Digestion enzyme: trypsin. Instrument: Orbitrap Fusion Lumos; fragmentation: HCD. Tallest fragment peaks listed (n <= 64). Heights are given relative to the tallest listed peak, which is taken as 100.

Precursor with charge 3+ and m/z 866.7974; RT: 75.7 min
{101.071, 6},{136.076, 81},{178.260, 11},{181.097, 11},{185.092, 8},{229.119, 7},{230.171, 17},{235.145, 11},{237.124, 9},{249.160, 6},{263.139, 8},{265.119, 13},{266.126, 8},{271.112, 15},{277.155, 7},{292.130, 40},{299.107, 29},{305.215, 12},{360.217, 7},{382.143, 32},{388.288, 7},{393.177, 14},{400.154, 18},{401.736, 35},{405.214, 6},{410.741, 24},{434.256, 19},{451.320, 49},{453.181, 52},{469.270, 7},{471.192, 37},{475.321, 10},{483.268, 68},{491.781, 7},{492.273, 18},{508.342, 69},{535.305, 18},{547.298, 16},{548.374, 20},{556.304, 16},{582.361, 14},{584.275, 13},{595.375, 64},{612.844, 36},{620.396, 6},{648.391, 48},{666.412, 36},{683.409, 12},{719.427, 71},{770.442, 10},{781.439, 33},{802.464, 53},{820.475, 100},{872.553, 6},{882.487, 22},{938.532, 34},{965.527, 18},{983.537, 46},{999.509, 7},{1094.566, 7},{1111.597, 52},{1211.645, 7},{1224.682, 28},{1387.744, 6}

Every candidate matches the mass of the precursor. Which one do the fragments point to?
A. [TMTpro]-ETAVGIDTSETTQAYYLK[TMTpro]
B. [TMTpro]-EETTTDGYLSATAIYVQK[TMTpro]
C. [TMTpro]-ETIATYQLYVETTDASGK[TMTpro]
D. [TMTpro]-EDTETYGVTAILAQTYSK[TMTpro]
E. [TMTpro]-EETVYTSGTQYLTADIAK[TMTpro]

It's C: [TMTpro]-ETIATYQLYVETTDASGK[TMTpro]. A count of matched b and y ions gives 3 for A, 2 for B, 17 for C, 4 for D and 2 for E.

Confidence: near certain
Peak assignments: 820.475 [b5], 136.076 [Imm-Y], 719.427 [b4], 508.342 [y2], 483.268 [y7-18(2+)], 595.375 [y3], 802.464 [b5-18], 1111.597 [b7], 451.320 [y1], 648.391 [b3], 983.537 [b6], 292.130 [internal YQ], 666.412 [y4], 781.439 [y5], 1224.682 [b8], 882.487 [y6], 434.256 [b1], 535.305 [b2], 492.273 [y7(2+)], 965.527 [b6-18], 393.177 [internal TYQ], 265.119 [internal TY], 305.215 [whole tag], 235.145 [internal YV-28], 237.124 [internal TY-28], 263.139 [internal YV], 277.155 [internal LY], 1094.566 [b7-17], 1211.645 [y9], 229.119 [internal VE], 405.214 [internal YQL], 1387.744 [b9], 249.160 [internal LY-28], 101.071 [Imm-Q], 620.396 [a3]